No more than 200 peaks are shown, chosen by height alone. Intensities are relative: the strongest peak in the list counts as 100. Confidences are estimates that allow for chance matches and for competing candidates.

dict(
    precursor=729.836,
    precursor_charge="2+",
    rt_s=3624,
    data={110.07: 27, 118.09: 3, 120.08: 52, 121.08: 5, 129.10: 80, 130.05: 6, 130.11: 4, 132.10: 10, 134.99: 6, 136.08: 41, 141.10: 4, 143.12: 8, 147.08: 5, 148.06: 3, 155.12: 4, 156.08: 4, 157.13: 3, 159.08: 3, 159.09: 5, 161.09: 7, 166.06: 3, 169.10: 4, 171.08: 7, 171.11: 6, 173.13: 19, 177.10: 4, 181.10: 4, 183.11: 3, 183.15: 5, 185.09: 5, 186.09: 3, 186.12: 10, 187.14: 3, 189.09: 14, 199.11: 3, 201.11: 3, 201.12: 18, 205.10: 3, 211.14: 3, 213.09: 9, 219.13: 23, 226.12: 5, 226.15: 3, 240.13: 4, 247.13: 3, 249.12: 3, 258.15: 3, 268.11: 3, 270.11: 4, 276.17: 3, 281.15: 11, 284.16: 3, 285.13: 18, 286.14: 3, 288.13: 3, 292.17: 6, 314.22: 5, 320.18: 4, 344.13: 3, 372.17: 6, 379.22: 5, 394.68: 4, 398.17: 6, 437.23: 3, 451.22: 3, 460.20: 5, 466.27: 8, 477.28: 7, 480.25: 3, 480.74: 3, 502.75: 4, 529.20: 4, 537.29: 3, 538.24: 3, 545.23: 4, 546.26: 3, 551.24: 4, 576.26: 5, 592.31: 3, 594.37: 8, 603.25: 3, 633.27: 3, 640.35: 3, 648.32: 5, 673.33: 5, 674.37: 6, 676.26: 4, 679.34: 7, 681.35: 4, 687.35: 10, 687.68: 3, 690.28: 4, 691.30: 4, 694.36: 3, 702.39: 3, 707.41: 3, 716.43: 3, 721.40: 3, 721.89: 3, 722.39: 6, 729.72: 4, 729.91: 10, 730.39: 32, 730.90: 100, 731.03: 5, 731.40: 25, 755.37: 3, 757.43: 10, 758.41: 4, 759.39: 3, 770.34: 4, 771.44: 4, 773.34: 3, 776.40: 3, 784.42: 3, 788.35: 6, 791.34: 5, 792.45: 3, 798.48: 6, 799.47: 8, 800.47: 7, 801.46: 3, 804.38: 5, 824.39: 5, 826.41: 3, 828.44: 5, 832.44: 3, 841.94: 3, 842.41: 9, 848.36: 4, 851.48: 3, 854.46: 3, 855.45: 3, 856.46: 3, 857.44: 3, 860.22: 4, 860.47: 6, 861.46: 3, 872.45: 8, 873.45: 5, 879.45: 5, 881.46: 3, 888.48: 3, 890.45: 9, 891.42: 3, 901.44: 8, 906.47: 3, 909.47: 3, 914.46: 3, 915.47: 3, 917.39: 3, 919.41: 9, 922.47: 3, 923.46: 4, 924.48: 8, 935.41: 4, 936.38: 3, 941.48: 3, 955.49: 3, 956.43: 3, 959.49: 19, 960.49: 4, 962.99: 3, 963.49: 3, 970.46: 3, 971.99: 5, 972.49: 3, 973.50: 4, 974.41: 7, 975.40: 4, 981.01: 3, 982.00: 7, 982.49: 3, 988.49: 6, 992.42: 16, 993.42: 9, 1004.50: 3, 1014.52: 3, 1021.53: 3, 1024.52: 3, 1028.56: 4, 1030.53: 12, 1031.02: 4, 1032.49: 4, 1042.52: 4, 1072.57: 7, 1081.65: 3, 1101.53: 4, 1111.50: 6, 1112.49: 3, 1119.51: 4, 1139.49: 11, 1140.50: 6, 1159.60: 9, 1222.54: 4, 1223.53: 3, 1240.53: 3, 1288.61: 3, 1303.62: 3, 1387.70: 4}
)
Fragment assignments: 110.07 imm H | 120.08 imm F | 121.08 imm F 13C | 132.10 y1+ | 201.12 y2-H2O+ | 219.13 y2+ | 285.13 b2+ | 286.14 b2+ 13C | 320.18 y3+ | 372.17 b3+ | 576.26 b5+ | 633.27 b6+ | 773.34 b8-H2O+ | 791.34 b8+ | 848.36 b9+ | 917.39 b10-H2O+ | 935.41 b10+ | 974.41 b11-H2O+ | 975.40 b11-H2O+ 13C | 992.42 b11+ | 993.42 b11+ 13C | 1111.50 a12+ | 1139.49 b12+ | 1140.50 b12+ 13C | 1222.54 b13-H2O+ | 1223.53 b13-H2O+ 13C | 1240.53 b13+
Proposed peptide: FHSFGGGTGSGFTSL
Chance of being right: 99%
Mods: none | Elemental formula: C66H91N17O21 | Theoretical neutral mass: 1457.6575 Da | Matched intensity: 20% | Bond coverage: 11 of 14 | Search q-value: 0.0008 | Neutral mass: 1457.657 Da

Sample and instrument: The study covers Escherichia coli and Homo sapiens. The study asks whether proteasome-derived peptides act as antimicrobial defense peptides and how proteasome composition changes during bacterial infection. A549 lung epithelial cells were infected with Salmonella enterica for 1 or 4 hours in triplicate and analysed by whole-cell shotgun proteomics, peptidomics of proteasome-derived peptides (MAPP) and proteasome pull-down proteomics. Sample details: strain: A549; material: cells. Protease: none. Acquisition details: instrument Orbitrap Exploris 480, fragmentation HCD.